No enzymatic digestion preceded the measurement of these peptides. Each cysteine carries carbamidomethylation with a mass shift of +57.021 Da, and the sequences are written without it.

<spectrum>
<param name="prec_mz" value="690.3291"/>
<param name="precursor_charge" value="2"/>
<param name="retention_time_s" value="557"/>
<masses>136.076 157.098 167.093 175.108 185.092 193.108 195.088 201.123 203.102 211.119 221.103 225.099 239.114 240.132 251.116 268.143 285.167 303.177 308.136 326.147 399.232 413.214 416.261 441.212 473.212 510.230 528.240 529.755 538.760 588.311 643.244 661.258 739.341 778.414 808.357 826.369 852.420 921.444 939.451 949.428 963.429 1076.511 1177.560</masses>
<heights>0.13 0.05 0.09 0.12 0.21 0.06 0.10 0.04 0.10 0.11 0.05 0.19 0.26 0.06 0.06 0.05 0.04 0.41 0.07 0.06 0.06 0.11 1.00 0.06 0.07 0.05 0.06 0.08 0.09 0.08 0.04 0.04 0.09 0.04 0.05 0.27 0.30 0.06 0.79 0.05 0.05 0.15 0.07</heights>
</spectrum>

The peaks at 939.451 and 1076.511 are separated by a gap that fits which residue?
Spacing 137.060 -> histidine (H), residue mass 137.059.

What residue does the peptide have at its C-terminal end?
L/I (leucine or isoleucine).

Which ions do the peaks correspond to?
136.08 = Y immonium; 175.11 = a(2); 185.09 = b(2)-H2O; 203.10 = b(2); 211.12 = internal-TH-CO; 221.10 = internal-TH-H2O; 225.10 = internal-HS; 239.11 = internal-TH; 285.17 = internal-QR; 308.14 = internal-THS-H2O; 326.15 = internal-THS; 399.23 = y(3)-NH3; 413.21 = a(4); 416.26 = y(3); 441.21 = b(4); 510.23 = b(5)-H2O; 528.24 = b(5); 529.76 = y(9)-H2O++; 538.76 = y(9)++; 588.31 = y(5); 852.42 = y(7); 921.44 = y(8)-H2O; 939.45 = y(8); 1076.51 = y(9); 1177.56 = y(10)

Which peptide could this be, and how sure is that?
- TTTHSYTGDQRL (confidence 99%)

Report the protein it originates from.
Glyceraldehyde-3-phosphate dehydrogenase (GAPDH, C8CGU0, Medicago sativa), residues 245 to 256 (shared; other genes: 3).

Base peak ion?
That's y(3) at m/z 416.261, in other words the last 3 residues (QRL), charge 1+.

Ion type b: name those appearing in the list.
b2, b4 and b5.

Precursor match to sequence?
The m/z should be 690.3311 in theory, so the error is -2.9 ppm.